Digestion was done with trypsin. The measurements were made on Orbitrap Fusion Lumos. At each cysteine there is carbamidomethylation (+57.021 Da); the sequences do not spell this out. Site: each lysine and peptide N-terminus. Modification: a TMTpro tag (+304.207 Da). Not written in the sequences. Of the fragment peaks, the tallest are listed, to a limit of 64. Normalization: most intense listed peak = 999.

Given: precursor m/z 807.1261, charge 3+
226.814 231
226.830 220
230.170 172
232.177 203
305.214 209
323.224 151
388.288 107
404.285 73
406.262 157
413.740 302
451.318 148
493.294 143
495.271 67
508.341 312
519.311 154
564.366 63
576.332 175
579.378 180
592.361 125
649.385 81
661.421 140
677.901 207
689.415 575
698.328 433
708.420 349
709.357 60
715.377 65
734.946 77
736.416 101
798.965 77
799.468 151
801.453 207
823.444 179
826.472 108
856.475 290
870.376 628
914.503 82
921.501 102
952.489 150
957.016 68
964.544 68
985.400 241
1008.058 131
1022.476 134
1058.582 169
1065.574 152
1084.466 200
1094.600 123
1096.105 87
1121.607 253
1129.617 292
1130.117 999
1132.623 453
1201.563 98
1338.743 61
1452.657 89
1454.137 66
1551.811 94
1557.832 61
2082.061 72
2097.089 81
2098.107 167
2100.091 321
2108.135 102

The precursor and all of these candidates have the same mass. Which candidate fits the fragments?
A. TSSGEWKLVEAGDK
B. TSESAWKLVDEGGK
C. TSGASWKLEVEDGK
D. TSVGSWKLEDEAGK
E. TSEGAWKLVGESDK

Answer: D

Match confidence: 0.99
Annotation: 451.32 [y1] | 508.34 [y2] | 579.38 [y3] | 708.42 [y4] | 823.44 [y5] | 952.49 [y6] | 1065.57 [y7] | 914.50 [y11^2+] | 406.26 [b1] | 493.29 [b2] | 592.36 [b3] | 649.39 [b4] | 736.42 [b5] | 677.90 [b7^2+] | 798.97 [b9^2+] | 856.48 [b10^2+] | 564.37 [a3] | 801.45 [prec-17^3+] | 305.21 [intact tag]